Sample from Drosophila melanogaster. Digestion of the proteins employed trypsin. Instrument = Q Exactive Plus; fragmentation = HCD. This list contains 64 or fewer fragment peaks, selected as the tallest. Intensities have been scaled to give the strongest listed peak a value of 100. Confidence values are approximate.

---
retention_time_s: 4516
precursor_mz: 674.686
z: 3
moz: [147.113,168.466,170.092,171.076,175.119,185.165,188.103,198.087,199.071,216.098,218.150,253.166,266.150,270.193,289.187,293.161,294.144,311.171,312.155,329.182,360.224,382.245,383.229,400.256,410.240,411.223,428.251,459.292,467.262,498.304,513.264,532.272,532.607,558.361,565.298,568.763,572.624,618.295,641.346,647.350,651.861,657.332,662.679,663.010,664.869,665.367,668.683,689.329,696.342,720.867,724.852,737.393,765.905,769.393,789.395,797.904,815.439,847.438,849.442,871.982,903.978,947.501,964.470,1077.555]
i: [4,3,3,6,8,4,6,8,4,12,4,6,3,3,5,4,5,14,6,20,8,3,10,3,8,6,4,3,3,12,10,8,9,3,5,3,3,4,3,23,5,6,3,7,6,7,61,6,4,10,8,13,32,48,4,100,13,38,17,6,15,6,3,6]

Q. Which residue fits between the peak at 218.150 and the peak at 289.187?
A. A residue mass of 71.037, that of alanine (A), matches the observed gap of 71.037.

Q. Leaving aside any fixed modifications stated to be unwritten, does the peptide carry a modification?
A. Affirmative: oxidation on M10.

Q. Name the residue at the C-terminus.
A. Lysine, written K.

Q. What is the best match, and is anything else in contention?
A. QSLVGPPESM[Oxidation]REHVVAAAK (prob. 0.99)

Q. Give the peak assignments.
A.
- 147.113: y1
- 188.103: a2
- 198.087: b2-H2O
- 199.071: b2-NH3
- 216.098: b2
- 218.150: y2
- 289.187: y3
- 311.171: b3-H2O
- 312.155: b3-NH3
- 329.182: b3
- 360.224: y4
- 400.256: a4
- 410.240: b4-H2O
- 411.223: b4-NH3
- 428.251: b4
- 459.292: y5
- 467.262: b5-H2O
- 558.361: y6
- 565.298: b6-NH3
- 668.683: precursor-H2O+++
- 720.867: y13++
- 737.393: y14-CH4SO++
- 765.905: y15-CH4SO++
- 769.393: y14++
- 789.395: y15-NH3++
- 797.904: y15++
- 815.439: y16-CH4SO++
- 847.438: y16++
- 871.982: y17-CH4SO++
- 903.978: y17++
- 947.501: y18++

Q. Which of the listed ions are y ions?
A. y1, y2, y3, y4, y5, y6, y13, y14, y15, y16, y17 and y18.

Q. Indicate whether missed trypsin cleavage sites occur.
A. 1, namely after R11.